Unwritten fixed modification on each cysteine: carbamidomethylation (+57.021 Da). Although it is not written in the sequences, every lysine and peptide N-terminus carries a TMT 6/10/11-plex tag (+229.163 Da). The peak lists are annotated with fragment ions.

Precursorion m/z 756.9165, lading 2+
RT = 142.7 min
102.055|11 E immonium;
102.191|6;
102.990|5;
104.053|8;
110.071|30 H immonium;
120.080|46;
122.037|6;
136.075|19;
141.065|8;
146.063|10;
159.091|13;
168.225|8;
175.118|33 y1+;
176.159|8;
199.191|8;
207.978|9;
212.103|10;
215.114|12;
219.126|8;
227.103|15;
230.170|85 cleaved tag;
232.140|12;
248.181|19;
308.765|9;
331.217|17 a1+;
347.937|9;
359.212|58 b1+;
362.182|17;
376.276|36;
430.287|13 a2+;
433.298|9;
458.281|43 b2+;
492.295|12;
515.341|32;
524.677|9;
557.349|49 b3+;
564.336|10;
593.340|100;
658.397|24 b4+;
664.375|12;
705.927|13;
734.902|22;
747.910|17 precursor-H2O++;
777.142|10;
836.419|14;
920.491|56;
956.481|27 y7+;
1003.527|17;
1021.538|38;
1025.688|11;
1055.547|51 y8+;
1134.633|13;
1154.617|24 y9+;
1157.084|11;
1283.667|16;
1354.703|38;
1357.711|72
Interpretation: EVVTLRCNHR
Certainty: high, 95%
Modified residues: only the fixed ones
Monoisotopic mass: 1511.8194 Da
Share of listed intensity explained: 37%
Taxon: Felis catus

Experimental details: The analysed material came from Felis catus. Sample details: material: kidney medulla. Protease used: trypsin. The instrument was Orbitrap Fusion Lumos.